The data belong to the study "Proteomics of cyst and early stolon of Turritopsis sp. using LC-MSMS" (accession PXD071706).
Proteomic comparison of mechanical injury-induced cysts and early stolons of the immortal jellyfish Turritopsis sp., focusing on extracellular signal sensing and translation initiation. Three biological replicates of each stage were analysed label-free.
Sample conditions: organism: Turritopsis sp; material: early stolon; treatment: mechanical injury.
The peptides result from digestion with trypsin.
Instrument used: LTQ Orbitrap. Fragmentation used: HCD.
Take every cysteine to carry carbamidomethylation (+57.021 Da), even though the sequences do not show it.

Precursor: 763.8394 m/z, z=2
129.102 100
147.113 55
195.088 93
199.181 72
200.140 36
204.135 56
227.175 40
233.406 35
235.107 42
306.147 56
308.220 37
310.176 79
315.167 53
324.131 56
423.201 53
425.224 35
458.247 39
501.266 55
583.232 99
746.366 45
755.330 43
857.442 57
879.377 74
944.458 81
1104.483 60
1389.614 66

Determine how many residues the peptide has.
A total of 13 residues.

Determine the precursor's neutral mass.
Computed: 1525.664 Da. Method: (m/z − 1.00728) × 2.

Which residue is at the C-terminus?
Lysine, symbol K.

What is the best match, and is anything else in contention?
HGEVCPAQWEEGK (0.99)

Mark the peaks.
y1-18 129.102, y1 147.113, b2 195.088, y2 204.135, y3-18 315.167, b3 324.131, b4 423.201, b5 583.232, precursor-17^2 755.330, b8 879.377, y8 944.458, y9 1104.483, y12 1389.614

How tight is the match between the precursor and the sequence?
Referenced to the computed m/z of 763.8383, the error is +1.5 ppm.